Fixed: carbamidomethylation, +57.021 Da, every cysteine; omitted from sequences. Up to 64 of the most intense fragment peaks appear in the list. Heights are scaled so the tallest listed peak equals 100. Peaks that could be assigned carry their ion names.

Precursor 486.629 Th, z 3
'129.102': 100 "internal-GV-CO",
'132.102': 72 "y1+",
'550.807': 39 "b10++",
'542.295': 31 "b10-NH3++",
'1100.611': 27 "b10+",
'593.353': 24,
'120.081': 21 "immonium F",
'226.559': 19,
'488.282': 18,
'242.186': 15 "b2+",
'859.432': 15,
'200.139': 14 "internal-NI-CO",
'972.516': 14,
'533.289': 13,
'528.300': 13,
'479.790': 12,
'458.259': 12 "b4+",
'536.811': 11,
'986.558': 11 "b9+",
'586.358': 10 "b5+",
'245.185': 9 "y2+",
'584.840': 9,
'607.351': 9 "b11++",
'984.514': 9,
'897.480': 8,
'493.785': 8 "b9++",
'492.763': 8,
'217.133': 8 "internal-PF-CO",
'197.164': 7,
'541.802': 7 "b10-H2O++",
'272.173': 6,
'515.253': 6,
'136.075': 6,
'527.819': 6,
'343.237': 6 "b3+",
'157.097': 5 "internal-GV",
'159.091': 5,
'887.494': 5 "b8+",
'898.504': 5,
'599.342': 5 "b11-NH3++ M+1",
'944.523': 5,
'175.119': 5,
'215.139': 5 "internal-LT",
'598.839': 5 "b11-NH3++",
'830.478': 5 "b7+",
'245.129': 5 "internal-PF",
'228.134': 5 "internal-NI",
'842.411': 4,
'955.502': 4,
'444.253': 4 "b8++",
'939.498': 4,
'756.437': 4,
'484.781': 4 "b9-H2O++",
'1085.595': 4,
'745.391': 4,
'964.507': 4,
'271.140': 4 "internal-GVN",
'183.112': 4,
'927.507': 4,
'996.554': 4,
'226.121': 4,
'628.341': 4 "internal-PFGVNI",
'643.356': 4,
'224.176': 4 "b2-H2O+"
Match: KLTDKPFGVNIIL
Posterior probability: 0.99
Calculated monoisotopic mass: 1456.8654 Da
Cleavages seen: 10 of 12
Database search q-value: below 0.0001
Species: Fervidobacterium pennivorans
Observed mass: 1456.865 Da

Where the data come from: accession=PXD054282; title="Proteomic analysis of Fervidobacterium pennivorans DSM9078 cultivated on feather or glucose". Origin (species): Fervidobacterium pennivorans DSM 9078. Conditions of this sample: strain: DSM 9078; genome: CP003260. The peptides come from proteins digested with trypsin. Instrument: Orbitrap Exploris 480.